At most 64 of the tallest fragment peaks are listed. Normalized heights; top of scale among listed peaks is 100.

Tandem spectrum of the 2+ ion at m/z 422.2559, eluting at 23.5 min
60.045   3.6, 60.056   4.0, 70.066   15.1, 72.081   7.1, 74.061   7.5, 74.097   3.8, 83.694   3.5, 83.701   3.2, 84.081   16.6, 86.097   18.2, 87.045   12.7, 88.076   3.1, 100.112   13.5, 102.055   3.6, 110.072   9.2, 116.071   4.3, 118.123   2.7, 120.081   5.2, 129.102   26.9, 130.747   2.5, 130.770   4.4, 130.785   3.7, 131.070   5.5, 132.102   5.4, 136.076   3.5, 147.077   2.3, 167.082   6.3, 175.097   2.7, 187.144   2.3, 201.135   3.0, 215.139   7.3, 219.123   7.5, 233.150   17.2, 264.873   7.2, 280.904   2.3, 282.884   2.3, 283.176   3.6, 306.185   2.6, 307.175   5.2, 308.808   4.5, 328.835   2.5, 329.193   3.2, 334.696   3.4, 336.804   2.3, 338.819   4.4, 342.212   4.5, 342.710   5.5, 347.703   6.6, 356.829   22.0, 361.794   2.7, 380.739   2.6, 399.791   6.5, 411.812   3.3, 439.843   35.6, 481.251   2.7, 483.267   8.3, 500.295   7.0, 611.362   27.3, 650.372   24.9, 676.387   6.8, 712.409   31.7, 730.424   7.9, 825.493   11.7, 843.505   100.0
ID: TRAPGKTL
Confidence in the match: 95%
Could also be: none
Modified residues: none
Molecular formula: C36H66N12O11
Theoretical neutral mass: 842.4974 Da
Mass error: -0.2 ppm
Protein match: Probable E3 ubiquitin-protein ligase HERC6 (HERC6, Q8IVU3)
Location: 369-376
Organism: Homo sapiens
Precursor neutral mass: 842.497 Da
Stretches of unproven order: T1-A3, P4-G5
Matched peaks:
70.066 P immonium
74.061 a1+
84.081 K-NH3 immonium
86.097 L/I immonium
132.102 y1+
215.139 y2-H2O+
233.150 y2+
283.176 internal PGK
306.185 b6++
329.193 b3+
347.703 b7-H2O++
483.267 b5+
611.362 b6+
712.409 b7+
843.505 prec+

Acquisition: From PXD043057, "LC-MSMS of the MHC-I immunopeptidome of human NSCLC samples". Sample: Homo sapiens. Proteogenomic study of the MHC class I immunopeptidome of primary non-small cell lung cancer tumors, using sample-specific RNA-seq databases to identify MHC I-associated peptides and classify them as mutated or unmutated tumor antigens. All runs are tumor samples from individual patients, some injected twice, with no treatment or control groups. Experimental condition: material: lung tumor tissue; clinical group: non-small cell lung carcinoma; extract: MHC class I immunoprecipitation (W6/32), eluted peptides. Keep in mind that nobody digested this sample with a protease before measuring it. Measurements were performed with orbitrap as the instrument.